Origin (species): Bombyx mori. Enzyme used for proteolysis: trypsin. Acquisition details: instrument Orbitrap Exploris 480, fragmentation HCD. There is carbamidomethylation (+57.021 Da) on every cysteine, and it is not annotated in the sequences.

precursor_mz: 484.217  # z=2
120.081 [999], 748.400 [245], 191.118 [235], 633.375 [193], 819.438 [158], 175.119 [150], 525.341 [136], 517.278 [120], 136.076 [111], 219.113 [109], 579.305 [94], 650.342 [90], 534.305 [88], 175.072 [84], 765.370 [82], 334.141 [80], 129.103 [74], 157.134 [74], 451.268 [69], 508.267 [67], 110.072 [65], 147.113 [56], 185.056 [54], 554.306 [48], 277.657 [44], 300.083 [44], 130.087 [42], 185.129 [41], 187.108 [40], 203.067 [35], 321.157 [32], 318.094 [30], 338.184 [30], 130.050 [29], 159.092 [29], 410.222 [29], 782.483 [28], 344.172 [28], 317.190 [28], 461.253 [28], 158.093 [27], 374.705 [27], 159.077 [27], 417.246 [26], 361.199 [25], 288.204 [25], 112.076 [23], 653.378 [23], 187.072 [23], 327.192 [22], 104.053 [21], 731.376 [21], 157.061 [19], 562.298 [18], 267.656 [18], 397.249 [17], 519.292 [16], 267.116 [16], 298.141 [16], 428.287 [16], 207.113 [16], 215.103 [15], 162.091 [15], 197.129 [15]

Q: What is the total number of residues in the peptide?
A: It contains 8 residues.

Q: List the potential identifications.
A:
1) DSDAAFWR (0.99)

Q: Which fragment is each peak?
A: imm(F) = 120.081, y1-17 = 158.093, int(DA-28) = 159.077, imm(W) = 159.092, a2 = 175.072, y1 = 175.119, b2-18 = 185.056, int(DA) = 187.072, int(AF-28) = 191.118, b2 = 203.067, int(AF) = 219.113, b3-18 = 300.083, b3 = 318.094, y2-17 = 344.172, y2 = 361.199, y3 = 508.267, y4 = 579.305, y5 = 650.342, y6 = 765.370

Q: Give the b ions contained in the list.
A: b2 and b3.